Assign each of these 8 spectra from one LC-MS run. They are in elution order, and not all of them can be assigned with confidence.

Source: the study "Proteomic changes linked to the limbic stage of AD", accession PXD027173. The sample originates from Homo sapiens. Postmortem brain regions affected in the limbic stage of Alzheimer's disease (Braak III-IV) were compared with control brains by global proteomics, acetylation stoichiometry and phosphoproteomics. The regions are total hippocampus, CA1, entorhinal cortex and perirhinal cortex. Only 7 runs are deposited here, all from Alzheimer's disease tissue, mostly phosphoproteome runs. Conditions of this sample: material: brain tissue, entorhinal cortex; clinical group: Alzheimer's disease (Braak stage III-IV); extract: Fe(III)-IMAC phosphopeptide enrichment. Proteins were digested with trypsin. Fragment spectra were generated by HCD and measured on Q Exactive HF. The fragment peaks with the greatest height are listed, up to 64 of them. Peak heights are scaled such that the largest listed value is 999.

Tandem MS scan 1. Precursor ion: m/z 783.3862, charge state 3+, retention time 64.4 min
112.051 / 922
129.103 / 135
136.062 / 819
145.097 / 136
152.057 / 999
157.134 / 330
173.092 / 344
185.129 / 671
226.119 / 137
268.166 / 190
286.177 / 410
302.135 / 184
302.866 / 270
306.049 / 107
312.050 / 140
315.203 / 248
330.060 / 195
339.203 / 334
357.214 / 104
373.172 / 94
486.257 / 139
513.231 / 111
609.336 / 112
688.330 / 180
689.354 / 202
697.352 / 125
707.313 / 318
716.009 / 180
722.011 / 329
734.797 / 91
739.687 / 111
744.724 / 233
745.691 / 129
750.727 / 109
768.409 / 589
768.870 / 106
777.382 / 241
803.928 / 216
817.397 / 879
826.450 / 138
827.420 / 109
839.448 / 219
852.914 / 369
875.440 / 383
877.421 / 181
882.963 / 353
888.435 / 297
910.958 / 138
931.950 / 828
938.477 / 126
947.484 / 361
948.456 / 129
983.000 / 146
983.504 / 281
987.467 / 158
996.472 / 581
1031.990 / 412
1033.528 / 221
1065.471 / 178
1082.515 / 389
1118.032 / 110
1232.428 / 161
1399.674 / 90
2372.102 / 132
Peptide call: LATAESAAPHGSLGHAGLPQS[+79.9663]PAK (confident)
Elemental formula: C98H159N30O35P | Monoisotopic mass: 2347.1322 Da | Bonds covered: 14 of 23 | Species: Homo sapiens
Annotated peaks:
817.397  y(16)^2
931.950  y(19)^2
185.129  b(2)
768.409  y(16)-H3PO4^2
996.472  y(20)^2
1031.990  y(21)^2
286.177  b(3)
1082.515  y(22)^2
852.914  y(17)^2
947.484  y(20)-H3PO4^2
882.963  y(19)-H3PO4^2
173.092  AT internal
339.203  b(4)-H2O
157.134  a(2)
722.011  y(22)^3
707.313  y(6)
888.435  y(18)^2
983.504  y(21)-H3PO4^2 13C
315.203  y(3)
777.382  p-H2O^3
1033.528  y(22)-H3PO4^2
839.448  y(18)-H3PO4^2
803.928  y(17)-H3PO4^2
268.166  b(3)-H2O
302.135  TAE internal
877.421  y(8)
688.330  y(21)^3
987.467  y(20)-H2O^2
983.000  y(21)-H3PO4^2
486.257  b(5)
226.119  PQ internal
145.097  AT-CO internal
129.103  y(1)-H2O
745.691  y(23)^3
948.456  y(9)
697.352  b(8)-H2O
609.336  y(6)-H3PO4
1118.032  y(23)^2
750.727  p-H3PO4^3
768.870  y(15)^2
357.214  b(4)
373.172  ATAE internal
1399.674  y(14)

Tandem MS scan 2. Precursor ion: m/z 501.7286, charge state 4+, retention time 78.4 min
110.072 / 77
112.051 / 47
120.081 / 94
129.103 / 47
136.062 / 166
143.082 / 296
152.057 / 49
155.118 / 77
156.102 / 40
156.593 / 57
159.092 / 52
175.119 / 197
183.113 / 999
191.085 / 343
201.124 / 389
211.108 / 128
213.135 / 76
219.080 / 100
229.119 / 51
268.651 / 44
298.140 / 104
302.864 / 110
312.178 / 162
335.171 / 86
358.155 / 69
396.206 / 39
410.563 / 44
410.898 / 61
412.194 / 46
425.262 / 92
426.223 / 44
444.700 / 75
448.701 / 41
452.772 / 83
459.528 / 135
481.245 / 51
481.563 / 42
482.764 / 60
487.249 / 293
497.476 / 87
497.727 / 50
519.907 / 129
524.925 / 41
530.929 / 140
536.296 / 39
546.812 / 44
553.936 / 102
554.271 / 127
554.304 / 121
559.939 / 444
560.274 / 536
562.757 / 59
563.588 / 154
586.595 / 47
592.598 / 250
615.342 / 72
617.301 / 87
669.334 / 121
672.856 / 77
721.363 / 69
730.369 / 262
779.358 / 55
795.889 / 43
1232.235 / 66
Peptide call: EVSMDDHKLS[+79.9663]LDELHR (confident)
Elemental formula: C80H131N24O32PS | Monoisotopic mass: 2002.8820 Da | Bonds covered: 9 of 15 | Species: Homo sapiens
Annotated peaks:
201.124  a(2)
730.369  y(12)-H3PO4^2
592.598  y(14)^3
175.119  y(1)
312.178  y(2)
563.588  y(13)^3
519.907  y(12)^3
211.108  b(2)-H2O
669.334  y(5)
554.304  y(4)
298.140  b(3)-H2O
425.262  y(3)
497.476  p-NH3^4
335.171  y(5)^2
110.072  Imm-H
672.856  y(11)-H3PO4^2
213.135  y(3)^2
444.700  y(14)^4
615.342  y(10)-H3PO4^2
482.764  y(8)-H3PO4^2
562.757  b(10)-H3PO4^2
156.593  y(2)^2
779.358  y(12)^2
229.119  b(2)
497.727  p-NH3^4 13C
426.223  y(7)-H3PO4^2
546.812  y(9)-H3PO4^2
268.651  y(4)-H2O^2
795.889  y(13)-H3PO4^2
481.563  y(11)^3
536.296  y(4)-H2O

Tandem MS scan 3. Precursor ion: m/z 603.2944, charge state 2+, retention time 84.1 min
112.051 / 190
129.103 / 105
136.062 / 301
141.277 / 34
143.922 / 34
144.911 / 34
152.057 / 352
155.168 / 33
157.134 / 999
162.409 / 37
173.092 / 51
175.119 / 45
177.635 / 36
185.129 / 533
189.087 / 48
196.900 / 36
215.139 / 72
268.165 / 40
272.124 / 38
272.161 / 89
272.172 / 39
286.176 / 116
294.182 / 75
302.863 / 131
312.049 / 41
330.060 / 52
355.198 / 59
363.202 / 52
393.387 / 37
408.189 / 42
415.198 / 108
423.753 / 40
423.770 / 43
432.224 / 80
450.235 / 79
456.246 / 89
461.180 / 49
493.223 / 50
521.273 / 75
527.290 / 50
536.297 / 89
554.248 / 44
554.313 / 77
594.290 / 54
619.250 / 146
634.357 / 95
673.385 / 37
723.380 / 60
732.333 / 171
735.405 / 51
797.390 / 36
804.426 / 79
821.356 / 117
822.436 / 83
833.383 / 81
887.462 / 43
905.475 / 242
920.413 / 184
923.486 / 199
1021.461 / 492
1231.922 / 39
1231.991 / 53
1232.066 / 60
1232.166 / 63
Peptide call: AITSTLASS[+79.9663]FK (confident)
Elemental formula: C50H85N12O20P | Monoisotopic mass: 1204.5741 Da | Bonds covered: 7 of 10 | Species: Homo sapiens
Annotated peaks:
157.134  a(2)
185.129  b(2)
1021.461  y(9)
923.486  y(9)-H3PO4
920.413  y(8)
732.333  y(6)
619.250  y(5)
286.176  b(3)
129.103  y(1)-H2O
634.357  y(6)-H3PO4
272.161  LAS internal
456.246  b(5)-H2O
822.436  y(8)-H3PO4
833.383  y(7)
450.235  y(4)-H3PO4
521.273  y(5)-H3PO4
294.182  y(2)
215.139  IT internal
355.198  b(4)-H2O
594.290  p-H2O^2
363.202  y(3)-H3PO4
735.405  y(7)-H3PO4
461.180  y(3)
189.087  TS internal
408.189  y(7)-H2O^2
268.165  b(3)-H2O

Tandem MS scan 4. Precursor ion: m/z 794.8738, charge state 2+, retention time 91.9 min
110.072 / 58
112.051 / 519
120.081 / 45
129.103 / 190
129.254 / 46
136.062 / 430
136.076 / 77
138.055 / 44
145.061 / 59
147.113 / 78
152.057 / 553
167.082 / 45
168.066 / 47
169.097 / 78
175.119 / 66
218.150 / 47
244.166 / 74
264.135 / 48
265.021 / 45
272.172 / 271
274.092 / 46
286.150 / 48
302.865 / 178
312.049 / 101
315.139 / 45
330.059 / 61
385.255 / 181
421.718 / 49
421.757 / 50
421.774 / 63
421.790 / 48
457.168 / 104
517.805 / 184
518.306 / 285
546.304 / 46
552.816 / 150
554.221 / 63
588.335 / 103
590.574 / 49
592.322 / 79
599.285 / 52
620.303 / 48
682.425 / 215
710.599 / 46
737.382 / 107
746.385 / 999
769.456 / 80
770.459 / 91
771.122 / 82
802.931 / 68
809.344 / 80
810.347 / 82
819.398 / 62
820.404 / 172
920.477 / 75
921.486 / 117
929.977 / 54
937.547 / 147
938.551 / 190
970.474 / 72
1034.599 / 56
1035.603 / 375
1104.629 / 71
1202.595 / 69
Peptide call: GSDGAS[+79.9663]PPASPSIIPR (confident)
Elemental formula: C64H106N19O26P | Monoisotopic mass: 1587.7294 Da | Bonds covered: 8 of 15 | Species: Homo sapiens
Annotated peaks:
272.172  y(2)
682.425  y(6)
517.805  y(10)^2
385.255  y(3)
937.547  y(9)
457.168  b(6)-H3PO4
810.347  b(10)-H3PO4 13C
809.344  b(10)-H3PO4
769.456  y(7)
175.119  y(1)
554.221  b(7)-H3PO4
145.061  b(2)
1034.599  y(10)

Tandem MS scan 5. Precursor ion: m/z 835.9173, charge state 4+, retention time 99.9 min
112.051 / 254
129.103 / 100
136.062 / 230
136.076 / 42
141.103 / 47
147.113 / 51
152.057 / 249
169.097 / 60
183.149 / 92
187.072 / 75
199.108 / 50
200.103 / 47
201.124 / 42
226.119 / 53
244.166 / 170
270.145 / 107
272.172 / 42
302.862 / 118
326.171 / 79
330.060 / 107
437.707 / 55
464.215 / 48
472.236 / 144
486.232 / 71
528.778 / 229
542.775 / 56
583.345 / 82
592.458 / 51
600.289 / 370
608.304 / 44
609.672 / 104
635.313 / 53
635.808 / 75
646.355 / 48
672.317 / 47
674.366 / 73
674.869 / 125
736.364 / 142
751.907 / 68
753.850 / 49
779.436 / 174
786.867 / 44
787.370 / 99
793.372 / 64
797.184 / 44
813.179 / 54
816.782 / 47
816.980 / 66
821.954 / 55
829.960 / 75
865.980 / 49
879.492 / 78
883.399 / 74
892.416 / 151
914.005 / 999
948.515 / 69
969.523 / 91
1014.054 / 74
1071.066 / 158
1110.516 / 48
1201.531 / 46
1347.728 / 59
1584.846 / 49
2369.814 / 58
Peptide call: TPGPPSAQSS[+79.9663]PIDAQPATPLPQKDPAQPLEPK (leaning); else TPGPPSAQS[+79.9663]SPIDAQPATPLPQKDPAQPLEPK (doubtful)
Species: Homo sapiens
Annotated peaks (best match):
914.005  y(17)^2
779.436  y(14)^2
244.166  y(2)
1071.066  y(20)^2
892.416  b(10)-H3PO4
736.364  b(8)
270.145  PAT internal
609.672  y(17)^3
129.103  y(1)-H2O
969.523  y(18)-NH3^2
583.345  y(5)
326.171  PID internal
879.492  y(8)
829.960  y(15)^2
674.366  y(12)^2
1347.728  y(12)
147.113  y(1)
199.108  b(2)
608.304  b(7)

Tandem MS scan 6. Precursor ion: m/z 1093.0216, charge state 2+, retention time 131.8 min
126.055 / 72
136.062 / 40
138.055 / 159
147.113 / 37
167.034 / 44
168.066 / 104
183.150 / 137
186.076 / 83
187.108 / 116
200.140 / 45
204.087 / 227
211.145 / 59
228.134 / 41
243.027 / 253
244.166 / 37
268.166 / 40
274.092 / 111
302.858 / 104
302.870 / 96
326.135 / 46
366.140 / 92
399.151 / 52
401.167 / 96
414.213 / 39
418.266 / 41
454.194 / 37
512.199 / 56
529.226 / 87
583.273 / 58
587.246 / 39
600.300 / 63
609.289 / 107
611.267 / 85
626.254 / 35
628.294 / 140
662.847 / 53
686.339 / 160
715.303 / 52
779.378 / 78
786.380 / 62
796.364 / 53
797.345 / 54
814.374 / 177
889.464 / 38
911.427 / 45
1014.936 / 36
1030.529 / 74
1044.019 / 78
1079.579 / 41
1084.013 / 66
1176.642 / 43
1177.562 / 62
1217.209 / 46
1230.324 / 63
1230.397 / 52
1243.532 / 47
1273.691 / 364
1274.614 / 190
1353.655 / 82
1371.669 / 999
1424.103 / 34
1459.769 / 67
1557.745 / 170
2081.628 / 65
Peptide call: QVDEGVWPPPNNLLSQS[+79.9663]PK (leaning); else QVDEGVWPPPNNLLS[+79.9663]QSPK (doubtful)
Species: Homo sapiens
Annotated peaks (best match):
1371.669  y(12)
1273.691  y(12)-H3PO4
1274.614  y(11)
814.374  b(7)
1557.745  y(13)
686.339  y(12)^2
628.294  b(6)
401.167  VDEG internal
529.226  b(5)
611.267  b(6)-NH3
1353.655  y(12)-H2O
779.378  y(13)^2
1459.769  y(13)-H3PO4
1084.013  p-H2O^2
600.300  a(6)
1177.562  y(10)
786.380  a(7)
512.199  b(5)-NH3
797.345  b(7)-NH3
796.364  b(7)-H2O
326.135  b(3)-NH3
911.427  b(8)
200.140  a(2)
1176.642  y(11)-H3PO4
1079.579  y(10)-H3PO4
228.134  b(2)
454.194  b(4)-H2O
147.113  y(1)
244.166  y(2)
626.254  y(5)

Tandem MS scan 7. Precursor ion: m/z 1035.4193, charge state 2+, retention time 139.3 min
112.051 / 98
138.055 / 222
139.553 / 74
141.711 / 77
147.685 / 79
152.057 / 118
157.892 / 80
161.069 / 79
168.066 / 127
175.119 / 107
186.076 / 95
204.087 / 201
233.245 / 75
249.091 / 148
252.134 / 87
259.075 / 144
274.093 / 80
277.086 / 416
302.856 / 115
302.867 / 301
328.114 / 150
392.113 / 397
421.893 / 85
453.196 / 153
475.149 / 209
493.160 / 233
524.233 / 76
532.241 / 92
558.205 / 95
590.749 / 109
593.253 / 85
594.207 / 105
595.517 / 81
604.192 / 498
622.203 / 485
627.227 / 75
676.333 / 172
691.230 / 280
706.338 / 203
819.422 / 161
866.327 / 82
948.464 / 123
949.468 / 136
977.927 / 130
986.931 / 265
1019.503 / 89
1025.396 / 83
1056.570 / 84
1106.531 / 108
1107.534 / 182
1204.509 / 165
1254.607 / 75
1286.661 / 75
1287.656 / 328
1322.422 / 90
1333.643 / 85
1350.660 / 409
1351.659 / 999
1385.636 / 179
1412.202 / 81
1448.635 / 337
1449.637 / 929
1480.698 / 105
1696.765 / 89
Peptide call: M[+15.9949]EDTEPFSAELLS[+79.9663]AMM[+15.9949]R (tentative); else M[+15.9949]EDTEPFSAELLS[+79.9663]AM[+15.9949]MR (tentative)
Species: Homo sapiens
Annotated peaks (best match):
604.192  b(5)-H2O
622.203  b(5)
277.086  b(2)
1350.660  y(12)-H3PO4
392.113  b(3)
1448.635  y(12)
691.230  y(5)
493.160  b(4)
475.149  b(4)-H2O
706.338  y(6)-H3PO4
1204.509  y(10)
819.422  y(7)-H3PO4
453.196  y(3)
328.114  b(3)-CH4SO
249.091  a(2)
259.075  b(2)-H2O
949.468  y(8)-H3PO4 13C
948.464  y(8)-H3PO4
1106.531  y(10)-H3PO4
175.119  y(1)
594.207  a(5)
558.205  b(5)-CH4SO
532.241  PFSAE internal
1019.503  y(9)-H3PO4
593.253  y(5)-H3PO4
866.327  b(7)
524.233  y(4)

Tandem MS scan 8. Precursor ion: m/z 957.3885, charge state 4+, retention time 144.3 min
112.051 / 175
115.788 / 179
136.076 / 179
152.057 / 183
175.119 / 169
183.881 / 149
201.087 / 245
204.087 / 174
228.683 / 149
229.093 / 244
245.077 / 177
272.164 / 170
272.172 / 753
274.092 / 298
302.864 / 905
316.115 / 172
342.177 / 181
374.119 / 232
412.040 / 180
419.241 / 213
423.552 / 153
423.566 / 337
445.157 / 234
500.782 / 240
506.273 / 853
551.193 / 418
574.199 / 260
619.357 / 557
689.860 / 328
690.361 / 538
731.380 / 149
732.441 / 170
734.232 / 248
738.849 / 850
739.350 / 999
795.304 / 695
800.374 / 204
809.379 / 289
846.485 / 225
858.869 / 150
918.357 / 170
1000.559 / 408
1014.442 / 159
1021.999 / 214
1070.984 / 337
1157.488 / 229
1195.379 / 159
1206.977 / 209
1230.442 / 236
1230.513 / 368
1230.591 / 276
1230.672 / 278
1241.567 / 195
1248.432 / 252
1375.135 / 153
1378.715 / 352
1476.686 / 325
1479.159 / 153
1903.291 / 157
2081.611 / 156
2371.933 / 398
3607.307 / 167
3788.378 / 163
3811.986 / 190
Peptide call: AEDEEC[+57.0215]ENDGVGGNLLC[+57.0215]S[+79.9663]YGTPPDS[+79.9663]PGNLLSFPR (tentative); else AEDEEC[+57.0215]ENDGVGGNLLC[+57.0215]SYGT[+79.9663]PPDS[+79.9663]PGNLLSFPR (doubtful); else AEDEEC[+57.0215]ENDGVGGNLLC[+57.0215]SY[+79.9663]GTPPDS[+79.9663]PGNLLSFPR (doubtful)
Species: Homo sapiens
Annotated peaks (best match):
739.350  y(13)^2 13C
506.273  y(4)
738.849  y(13)^2
272.172  y(2)
619.357  y(5)
690.361  y(13)-H3PO4^2 13C
1000.559  y(9)
1378.715  y(13)-H3PO4
689.860  y(13)-H3PO4^2
1476.686  y(13)
574.199  b(5)
1248.432  b(11)
734.232  b(6)
201.087  b(2)
229.093  GGN internal
500.782  y(9)^2
445.157  b(4)
374.119  EDE internal
846.485  y(7)
419.241  y(3)
342.177  GGNL internal
136.076  Imm-Y
245.077  ED internal
316.115  b(3)
732.441  y(6)
175.119  y(1)